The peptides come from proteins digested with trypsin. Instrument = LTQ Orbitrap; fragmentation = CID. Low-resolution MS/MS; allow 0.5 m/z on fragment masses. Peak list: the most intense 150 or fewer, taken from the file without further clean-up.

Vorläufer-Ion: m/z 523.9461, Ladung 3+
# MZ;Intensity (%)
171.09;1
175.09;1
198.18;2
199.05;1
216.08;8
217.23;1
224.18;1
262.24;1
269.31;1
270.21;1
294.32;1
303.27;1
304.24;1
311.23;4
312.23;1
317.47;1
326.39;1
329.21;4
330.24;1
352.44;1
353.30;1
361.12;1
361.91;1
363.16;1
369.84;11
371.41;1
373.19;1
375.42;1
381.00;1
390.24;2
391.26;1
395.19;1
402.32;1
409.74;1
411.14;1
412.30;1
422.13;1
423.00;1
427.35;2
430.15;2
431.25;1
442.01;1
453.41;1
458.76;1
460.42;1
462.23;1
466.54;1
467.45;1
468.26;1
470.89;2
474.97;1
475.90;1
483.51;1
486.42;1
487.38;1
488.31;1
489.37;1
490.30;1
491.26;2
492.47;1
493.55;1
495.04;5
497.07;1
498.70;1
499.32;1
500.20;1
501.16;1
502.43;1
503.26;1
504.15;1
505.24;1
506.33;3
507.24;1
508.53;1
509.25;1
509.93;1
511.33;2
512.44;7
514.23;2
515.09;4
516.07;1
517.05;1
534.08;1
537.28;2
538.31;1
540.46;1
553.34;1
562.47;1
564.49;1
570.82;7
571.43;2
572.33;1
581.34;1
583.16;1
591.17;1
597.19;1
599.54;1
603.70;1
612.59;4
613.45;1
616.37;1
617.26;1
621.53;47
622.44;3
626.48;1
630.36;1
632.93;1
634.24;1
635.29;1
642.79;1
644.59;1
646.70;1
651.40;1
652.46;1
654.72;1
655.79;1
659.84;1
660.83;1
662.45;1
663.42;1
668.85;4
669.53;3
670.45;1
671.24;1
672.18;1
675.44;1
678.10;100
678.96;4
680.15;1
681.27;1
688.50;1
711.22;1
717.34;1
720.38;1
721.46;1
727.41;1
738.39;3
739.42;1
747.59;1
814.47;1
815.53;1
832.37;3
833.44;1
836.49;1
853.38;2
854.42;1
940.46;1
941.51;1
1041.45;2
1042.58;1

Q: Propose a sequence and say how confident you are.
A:
  SKITVTSDSNFSKR, confident, 99%

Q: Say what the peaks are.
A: 216.08 [b2]; 311.23 [b3-H2O]; 329.21 [b3]; 369.84 [y6++]; 390.24 [y3]; 391.26 [y3 M+1]; 470.89 [y8++]; 495.04 [y13+++]; 570.82 [y10++]; 621.53 [y11++]; 668.85 [y12-H2O++]; 678.10 [y12++]; 738.39 [y6]; 739.42 [y6 M+1]; 832.37 [b8]; 833.44 [b8 M+1]

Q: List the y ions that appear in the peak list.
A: y3, y6, y8, y10, y11, y12 and y13.

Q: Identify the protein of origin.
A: Large ribosomal subunit protein eL22 (KIW84_064087, A0A9D4W9C9, Pisum sativum), residues 65 to 78; it is shared, with other genes numbering 1.